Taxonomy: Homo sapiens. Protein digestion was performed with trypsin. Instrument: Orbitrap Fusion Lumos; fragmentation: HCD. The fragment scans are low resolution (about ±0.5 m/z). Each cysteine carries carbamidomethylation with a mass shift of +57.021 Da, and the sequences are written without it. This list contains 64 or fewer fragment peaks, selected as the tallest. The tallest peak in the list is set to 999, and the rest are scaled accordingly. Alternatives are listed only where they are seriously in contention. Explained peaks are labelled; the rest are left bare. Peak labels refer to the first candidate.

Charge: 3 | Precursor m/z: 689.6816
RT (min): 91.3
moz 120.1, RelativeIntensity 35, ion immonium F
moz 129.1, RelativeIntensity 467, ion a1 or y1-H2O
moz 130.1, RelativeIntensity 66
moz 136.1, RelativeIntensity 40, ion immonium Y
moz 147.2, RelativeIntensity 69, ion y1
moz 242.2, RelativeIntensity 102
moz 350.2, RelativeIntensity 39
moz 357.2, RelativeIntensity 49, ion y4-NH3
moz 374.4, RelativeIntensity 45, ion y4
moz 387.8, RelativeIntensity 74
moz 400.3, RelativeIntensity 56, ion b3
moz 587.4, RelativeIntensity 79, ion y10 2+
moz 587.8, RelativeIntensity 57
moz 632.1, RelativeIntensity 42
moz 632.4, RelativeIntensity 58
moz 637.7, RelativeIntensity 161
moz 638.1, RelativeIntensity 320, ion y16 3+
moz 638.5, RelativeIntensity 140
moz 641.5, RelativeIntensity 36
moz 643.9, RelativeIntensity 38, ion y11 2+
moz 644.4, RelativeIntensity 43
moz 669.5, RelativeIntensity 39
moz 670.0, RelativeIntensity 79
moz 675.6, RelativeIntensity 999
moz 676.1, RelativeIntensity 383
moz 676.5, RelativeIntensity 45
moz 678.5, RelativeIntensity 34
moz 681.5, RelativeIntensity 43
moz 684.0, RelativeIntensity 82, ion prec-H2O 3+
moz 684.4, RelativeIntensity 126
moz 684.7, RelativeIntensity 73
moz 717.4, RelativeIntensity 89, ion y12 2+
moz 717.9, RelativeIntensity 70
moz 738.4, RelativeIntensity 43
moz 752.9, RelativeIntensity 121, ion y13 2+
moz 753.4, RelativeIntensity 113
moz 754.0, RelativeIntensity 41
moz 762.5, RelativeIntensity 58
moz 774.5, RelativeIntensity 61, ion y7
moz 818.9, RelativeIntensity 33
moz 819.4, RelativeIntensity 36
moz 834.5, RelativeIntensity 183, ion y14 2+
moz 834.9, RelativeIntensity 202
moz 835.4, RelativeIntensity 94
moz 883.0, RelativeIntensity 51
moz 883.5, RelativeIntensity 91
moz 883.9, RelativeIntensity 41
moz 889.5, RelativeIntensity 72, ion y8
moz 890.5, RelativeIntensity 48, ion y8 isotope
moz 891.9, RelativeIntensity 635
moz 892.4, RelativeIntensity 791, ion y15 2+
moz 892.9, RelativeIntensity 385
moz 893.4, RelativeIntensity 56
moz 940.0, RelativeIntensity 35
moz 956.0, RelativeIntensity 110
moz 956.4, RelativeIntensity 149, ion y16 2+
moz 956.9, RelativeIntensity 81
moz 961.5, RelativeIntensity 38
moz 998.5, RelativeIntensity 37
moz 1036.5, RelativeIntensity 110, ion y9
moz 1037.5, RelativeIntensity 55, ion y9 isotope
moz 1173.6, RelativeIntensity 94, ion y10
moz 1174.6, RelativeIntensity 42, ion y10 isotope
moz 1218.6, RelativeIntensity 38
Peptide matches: {"(+43.01)-LKDYAFIHFDERDGAVK": "70%", "LK(+43.01)DYAFIHFDERDGAVK": "10%"}
From protein: Heterogeneous nuclear ribonucleoprotein Q (SYNCRIP, O60506) | Position in protein: 370-386 | Observed mass: 2066.023 Da